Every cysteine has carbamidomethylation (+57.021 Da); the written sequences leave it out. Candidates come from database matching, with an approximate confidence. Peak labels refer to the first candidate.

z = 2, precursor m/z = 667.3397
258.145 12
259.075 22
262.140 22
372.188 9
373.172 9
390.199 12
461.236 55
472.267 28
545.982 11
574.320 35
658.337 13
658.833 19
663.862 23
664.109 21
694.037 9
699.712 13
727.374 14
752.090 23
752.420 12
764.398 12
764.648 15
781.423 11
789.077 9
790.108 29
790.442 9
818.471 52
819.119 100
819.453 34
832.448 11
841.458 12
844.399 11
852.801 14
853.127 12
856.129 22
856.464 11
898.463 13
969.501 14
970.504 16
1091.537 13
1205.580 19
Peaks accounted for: 1091.537 (y8) | 1205.580 (y9 +N) | 844.399 (b7) | 472.267 (y3-H2O) | 658.337 (precursor-H2O²⁺) | 658.833 (precursor-NH3²⁺)
Sequences that fit: {"KNTELEEW(ox)LR": 0.40}

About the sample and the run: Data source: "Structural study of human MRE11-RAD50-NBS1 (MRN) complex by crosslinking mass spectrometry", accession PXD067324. Species of origin: Homo sapiens. Sample details: material: purified recombinant MRN complex with ATM and DNA; strain: Expi293F (expression host); treatment: BS3 crosslinking with 80 bp dsDNA, ATP and ATM; extract: in-gel trypsin digest. Protease used: trypsin. Spectra were acquired on Orbitrap Exploris 480. The software merged each recognised isotope cluster into one peak at charge 1.